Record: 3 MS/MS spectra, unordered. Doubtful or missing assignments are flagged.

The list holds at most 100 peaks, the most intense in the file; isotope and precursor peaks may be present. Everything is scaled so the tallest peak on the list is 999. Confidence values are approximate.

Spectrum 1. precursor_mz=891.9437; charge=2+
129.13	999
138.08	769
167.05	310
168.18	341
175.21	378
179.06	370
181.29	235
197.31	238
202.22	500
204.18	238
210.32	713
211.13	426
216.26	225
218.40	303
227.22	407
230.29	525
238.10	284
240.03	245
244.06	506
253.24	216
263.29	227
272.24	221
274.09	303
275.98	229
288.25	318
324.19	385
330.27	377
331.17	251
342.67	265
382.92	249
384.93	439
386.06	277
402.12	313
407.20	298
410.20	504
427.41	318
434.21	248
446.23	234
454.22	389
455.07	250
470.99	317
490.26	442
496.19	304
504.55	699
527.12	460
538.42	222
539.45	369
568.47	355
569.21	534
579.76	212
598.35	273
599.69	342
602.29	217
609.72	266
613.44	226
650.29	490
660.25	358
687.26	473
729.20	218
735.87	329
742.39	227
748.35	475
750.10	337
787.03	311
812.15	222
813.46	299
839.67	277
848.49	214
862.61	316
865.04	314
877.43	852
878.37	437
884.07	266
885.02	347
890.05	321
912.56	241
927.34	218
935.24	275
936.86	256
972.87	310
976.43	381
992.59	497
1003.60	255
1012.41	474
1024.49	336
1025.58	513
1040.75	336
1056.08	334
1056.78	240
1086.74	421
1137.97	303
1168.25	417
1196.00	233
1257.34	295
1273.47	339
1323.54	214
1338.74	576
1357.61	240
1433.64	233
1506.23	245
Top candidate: DNSKNSLYLQMNSLR, 60%
Precursor neutral mass: 1781.873 Da
Peaks accounted for: 175.21 (y1); 202.22 (a2); 230.29 (b2); 288.25 (y2); 602.29 (y5-H2O); 742.39 (b7-NH3); 748.35 (y6); 1024.49 (y8); 1338.74 (y11)

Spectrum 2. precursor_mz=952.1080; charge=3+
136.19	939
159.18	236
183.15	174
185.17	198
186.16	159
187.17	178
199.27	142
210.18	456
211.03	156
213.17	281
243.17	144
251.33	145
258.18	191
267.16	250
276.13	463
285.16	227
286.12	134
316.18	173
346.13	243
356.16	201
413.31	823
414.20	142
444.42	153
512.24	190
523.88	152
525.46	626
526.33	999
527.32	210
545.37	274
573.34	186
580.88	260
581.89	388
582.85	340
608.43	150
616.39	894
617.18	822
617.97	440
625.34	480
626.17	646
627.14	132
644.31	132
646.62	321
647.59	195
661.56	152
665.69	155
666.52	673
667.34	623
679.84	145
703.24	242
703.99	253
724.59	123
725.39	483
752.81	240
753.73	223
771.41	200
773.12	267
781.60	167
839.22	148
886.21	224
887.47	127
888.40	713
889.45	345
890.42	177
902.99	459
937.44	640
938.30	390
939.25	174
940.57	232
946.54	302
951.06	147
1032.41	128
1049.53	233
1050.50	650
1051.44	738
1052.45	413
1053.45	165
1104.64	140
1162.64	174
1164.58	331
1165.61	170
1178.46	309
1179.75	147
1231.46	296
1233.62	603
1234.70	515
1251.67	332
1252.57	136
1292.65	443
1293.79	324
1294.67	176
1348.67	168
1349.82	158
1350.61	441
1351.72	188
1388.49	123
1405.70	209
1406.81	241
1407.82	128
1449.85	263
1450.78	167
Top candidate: SSM(ox)PQKFLGDKGLSDTPYDSSASYEK, 85%
Modified residues: oxidation on M3
Mass error: +0.2 ppm
Backbone bonds with an ion: 7 of 25
Protein: DNA-binding protein Ikaros (IKZF1, Q13422)
Precursor neutral mass: 2853.302 Da
Order taken from the database: S1-G12, S14-P17, S20-A22, S23-Y24, E25-K26
Peaks accounted for: 136.19 (Imm-Y); 258.18 (y2-H2O); 276.13 (y2); 525.46 (y9^2); 526.33 (y4); 527.32 (y4 isotope); 703.24 (b13^2); 725.39 (y13^2); 771.41 (y7); 886.21 (y8); 1032.41 (y9-NH3); 1049.53 (y9); 1292.65 (b12); 1293.79 (b12 isotope); 1405.70 (b13)

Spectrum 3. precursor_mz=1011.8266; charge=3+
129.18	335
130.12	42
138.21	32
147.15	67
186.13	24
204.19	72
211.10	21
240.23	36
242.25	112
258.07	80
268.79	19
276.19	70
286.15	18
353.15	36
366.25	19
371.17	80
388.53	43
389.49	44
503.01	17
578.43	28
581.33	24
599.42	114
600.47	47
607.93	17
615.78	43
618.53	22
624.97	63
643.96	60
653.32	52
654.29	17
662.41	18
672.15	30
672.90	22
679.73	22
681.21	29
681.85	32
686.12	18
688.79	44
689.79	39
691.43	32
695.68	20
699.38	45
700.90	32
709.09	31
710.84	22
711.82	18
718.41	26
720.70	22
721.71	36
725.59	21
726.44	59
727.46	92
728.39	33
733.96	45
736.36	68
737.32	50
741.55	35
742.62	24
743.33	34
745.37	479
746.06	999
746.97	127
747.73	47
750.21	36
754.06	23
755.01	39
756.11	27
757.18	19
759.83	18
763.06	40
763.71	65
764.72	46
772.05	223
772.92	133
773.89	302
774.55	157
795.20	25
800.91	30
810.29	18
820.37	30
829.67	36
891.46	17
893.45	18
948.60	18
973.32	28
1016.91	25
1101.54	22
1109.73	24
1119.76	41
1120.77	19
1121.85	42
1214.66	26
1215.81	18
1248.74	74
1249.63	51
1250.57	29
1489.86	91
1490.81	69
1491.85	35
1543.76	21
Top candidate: KLETDISQIQGEM(ox)EDIIQEARNAEEK, 85%
Modified residues: oxidation on M13
Mass error: -0.9 ppm
Backbone bonds with an ion: 5 of 25
Protein: Myosin-1 (MYH1, P12882)
Precursor neutral mass: 3032.458 Da
Order taken from the database: K1-L2, T4-M13, E14-E24
Peaks accounted for: 129.18 (y1-H2O); 147.15 (y1); 242.25 (b2); 258.07 (y2-H2O); 276.19 (y2); 371.17 (b3); 745.37 (b13^2); 1489.86 (b13); 1490.81 (b13 isotope)

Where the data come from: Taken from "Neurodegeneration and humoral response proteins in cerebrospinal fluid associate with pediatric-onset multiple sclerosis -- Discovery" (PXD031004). Taxonomy: Homo sapiens. Protease for the digest: trypsin. Note that the instrument was Orbitrap Fusion. Fragment masses are of low resolution, good to about 0.5 m/z.